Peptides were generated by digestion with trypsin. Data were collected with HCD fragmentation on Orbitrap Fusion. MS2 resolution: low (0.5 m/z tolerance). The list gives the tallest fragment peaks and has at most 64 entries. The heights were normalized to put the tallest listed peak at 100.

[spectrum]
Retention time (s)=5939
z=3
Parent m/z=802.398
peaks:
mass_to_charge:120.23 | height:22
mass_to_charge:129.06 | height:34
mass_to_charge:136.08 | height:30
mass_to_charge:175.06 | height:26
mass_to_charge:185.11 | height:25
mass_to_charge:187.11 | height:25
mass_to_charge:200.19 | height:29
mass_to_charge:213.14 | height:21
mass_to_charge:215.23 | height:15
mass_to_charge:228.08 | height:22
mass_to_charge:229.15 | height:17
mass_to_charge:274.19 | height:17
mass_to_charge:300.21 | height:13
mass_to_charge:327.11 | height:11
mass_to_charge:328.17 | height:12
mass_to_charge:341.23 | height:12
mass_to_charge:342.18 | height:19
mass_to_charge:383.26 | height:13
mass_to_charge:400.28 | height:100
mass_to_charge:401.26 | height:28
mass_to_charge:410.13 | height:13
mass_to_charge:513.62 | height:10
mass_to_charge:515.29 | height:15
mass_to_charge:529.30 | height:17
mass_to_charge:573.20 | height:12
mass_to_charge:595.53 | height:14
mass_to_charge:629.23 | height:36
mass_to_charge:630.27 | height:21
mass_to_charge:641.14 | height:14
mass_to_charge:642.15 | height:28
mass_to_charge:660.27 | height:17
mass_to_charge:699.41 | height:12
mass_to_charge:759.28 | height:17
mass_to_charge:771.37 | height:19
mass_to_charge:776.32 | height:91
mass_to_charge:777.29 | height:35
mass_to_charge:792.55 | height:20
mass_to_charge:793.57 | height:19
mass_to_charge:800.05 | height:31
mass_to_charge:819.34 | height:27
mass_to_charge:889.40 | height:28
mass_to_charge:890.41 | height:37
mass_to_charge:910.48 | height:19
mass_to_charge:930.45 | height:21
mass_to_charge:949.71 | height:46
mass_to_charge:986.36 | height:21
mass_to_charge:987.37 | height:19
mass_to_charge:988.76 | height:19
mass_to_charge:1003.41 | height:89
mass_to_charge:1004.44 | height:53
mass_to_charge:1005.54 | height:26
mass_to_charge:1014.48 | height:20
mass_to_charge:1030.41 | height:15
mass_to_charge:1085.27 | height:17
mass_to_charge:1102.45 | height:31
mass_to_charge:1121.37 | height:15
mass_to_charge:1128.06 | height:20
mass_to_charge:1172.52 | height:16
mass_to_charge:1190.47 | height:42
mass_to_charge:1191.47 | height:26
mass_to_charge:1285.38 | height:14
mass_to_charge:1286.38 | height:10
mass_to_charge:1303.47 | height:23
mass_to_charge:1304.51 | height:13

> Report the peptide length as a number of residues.
It has 21 residues.

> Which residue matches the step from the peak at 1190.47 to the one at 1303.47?
The gap equals 113.00 and corresponds to leucine or isoleucine (L/I), which has a residue mass of 113.08.

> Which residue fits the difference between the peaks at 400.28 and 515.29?
Difference 115.01, in line with aspartate (D) (residue mass 115.03).

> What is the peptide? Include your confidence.
QVGFNLEESGELVNLFNDPQR (0.99)

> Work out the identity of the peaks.
175.06: y1
228.08: b2
400.28: y3
401.26: y3 isotope
515.29: y4
629.23: y5
759.28: y6-NH3 or b14++
771.37: b7-NH3
776.32: y6
777.29: y6 isotope
889.40: y7
930.45: y16++
986.36: b9-H2O or y8-NH3
1003.41: y8
1102.45: y9
1190.47: b11
1191.47: b11 isotope
1303.47: b12
1304.51: b12 isotope

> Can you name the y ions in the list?
y1, y3, y4, y5, y6, y7, y8, y9 and y16.

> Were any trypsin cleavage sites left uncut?
No site was missed.